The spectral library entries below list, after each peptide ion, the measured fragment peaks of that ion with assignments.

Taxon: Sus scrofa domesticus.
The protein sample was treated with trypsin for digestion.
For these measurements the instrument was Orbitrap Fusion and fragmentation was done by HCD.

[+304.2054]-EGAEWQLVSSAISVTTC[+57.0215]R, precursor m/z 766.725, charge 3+
(110.072 7)
(130.065 7)
(133.061 6)
(139.086 4)
(141.092 6)
(143.102 9)
(145.099 5)
(147.110 8)
(153.103 8)
(155.082 5)
(157.134 5)
(159.092 30) (immonium W)
(169.097 11)
(175.119 7) (y1)
(187.087 5)
(200.104 4)
(201.106 17)
(201.179 17)
(203.184 15)
(205.190 7)
(213.087 6)
(219.190 15)
(221.194 13)
(223.201 6)
(229.101 27)
(242.150 9)
(280.131 9)
(298.118 8)
(305.207 18)
(313.189 4)
(315.146 8)
(318.124 6) (y2-17)
(341.184 4)
(342.185 10)
(359.212 4)
(369.257 7)
(371.212 9)
(388.281 6)
(425.797 7)
(434.251 12) (b1)
(436.197 4) (y3)
(439.219 9)
(442.267 8)
(448.222 7)
(451.314 26)
(470.247 10)
(490.321 15)
(491.264 5)
(503.251 6)
(537.246 9) (y4)
(559.791 9)
(562.310 13) (b3)
(563.853 9)
(565.357 31)
(628.376 27)
(636.308 9) (y5)
(636.891 7)
(655.345 8)
(663.357 6) (a4)
(666.330 4)
(678.408 14)
(680.385 24)
(691.353 57) (b4)
(691.904 12)
(692.407 100)
(695.382 4)
(723.347 27) (y6)
(737.508 6)
(741.419 4)
(749.408 5)
(750.395 4)
(751.941 25)
(756.931 5)
(757.436 6)
(795.905 12) (y14-17^2+)
(808.483 8)
(808.980 9)
(821.989 5)
(822.481 56)
(836.431 19) (y7)
(852.444 5)
(861.458 9)
(862.453 11)
(871.013 5)
(871.513 7)
(876.436 6)
(877.431 15) (b5)
(880.503 9)
(907.469 9) (y8)
(936.538 5)
(937.028 6)
(951.532 6)
(994.497 8) (y9)
(1005.491 36) (b6)
(1045.572 6)
(1046.566 7)
(1081.533 23) (y10)
(1097.612 4)
(1118.577 11) (b7)
(1180.607 8) (y11)
Reliability: 99%

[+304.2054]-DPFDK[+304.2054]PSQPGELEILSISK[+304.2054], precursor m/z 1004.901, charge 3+
(110.071 18)
(136.075 6)
(138.055 3)
(139.086 9)
(141.094 14)
(143.102 14)
(145.100 8)
(145.110 5)
(147.110 16)
(149.116 10)
(155.081 6)
(157.097 8)
(158.080 5)
(159.104 10)
(160.088 5)
(161.111 3)
(162.094 4)
(163.111 6)
(169.097 6)
(173.454 4)
(173.474 4)
(175.120 19)
(185.091 4)
(188.109 3)
(201.181 22)
(203.184 25)
(205.190 12)
(219.193 15)
(221.195 20)
(223.201 10)
(253.079 8)
(255.086 4)
(284.124 4) (PGE internal)
(305.206 15)
(313.152 3) (PSQ internal)
(320.164 3)
(322.233 3)
(348.247 3)
(404.275 4)
(418.290 4)
(419.233 5)
(420.235 100) (b1)
(424.284 3)
(444.430 3)
(451.314 18) (y1)
(499.795 4)
(508.244 3)
(517.362 3)
(526.255 7)
(538.344 16) (y2)
(545.771 3)
(553.260 4)
(567.301 6)
(597.295 3)
(606.344 6) (b5^2+)
(628.344 6)
(639.330 4) (PGELEI internal)
(651.432 7) (y3)
(696.380 4)
(709.375 3)
(738.470 12) (y4)
(739.454 5)
(745.432 3) (y11^2+)
(762.423 9) (b8^2+)
(779.385 16) (b4)
(791.424 3)
(792.455 7) (PFDK[+304.2054] internal)
(797.405 6)
(842.416 3)
(851.549 11) (y5)
(890.489 3)
(891.471 5)
(892.488 3)
(898.475 4)
(903.990 4) (b11^2+)
(904.453 4)
(914.491 6)
(957.430 4)
(960.493 4)
(964.632 4) (y6)
(967.973 4)
(968.505 3)
(968.987 6)
(987.474 4)
(993.531 3)
(995.510 7)
(996.509 15)
(1011.525 3)
(1025.029 13) (b13^2+)
(1038.537 3)
(1076.602 5)
(1081.566 3) (b14^2+)
(1087.592 6)
(1093.682 3) (y7)
(1104.588 7)
(1195.600 3)
(1285.684 3)
(1299.648 3)
(1352.629 3)
(1489.881 7) (y11)
Reliability: 99%